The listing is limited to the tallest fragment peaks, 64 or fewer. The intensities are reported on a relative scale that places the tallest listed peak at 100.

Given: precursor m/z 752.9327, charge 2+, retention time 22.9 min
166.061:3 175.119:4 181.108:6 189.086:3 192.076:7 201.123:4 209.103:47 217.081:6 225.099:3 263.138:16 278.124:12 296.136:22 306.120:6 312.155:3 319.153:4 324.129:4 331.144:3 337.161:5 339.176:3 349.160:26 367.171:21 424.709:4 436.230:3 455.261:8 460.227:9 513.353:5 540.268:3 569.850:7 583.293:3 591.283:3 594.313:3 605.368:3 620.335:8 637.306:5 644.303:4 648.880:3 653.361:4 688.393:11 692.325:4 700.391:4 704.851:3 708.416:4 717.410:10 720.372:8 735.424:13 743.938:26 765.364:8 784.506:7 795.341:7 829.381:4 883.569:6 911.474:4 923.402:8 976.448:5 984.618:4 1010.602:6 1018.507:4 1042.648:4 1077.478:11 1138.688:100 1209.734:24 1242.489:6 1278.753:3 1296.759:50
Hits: {"AHSAPGTVVTAPLRK": "99%"}
Monoisotopic mass: 1503.8522 Da
Mass error: -0.9 ppm
Explained intensity: 59%
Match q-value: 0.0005
Observed mass: 1503.851 Da
Explained peaks: 1138.688 y11, 1296.759 y13, 209.103 b2, 349.160 b4-H2O, 1209.734 y12, 296.136 b3, 367.171 b4, 278.124 b3-H2O, 717.410 y14++, 569.850 y11++, 784.506 y7, 181.108 a2, 883.569 y8, 513.353 y4, 984.618 y9, 708.416 y14-H2O++, 201.123 int TV, 1278.753 y13-H2O, 648.880 y13++, 605.368 y12++, 339.176 a4, 225.099 int HS

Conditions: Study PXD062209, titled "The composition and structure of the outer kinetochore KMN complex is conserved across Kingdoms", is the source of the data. Sample: Arabidopsis thaliana. Recorded for this sample: material: cell suspension culture; extract: GSrhino affinity purification, on-bead digest. Digestion protease: trypsin. Instrument = Q Exactive.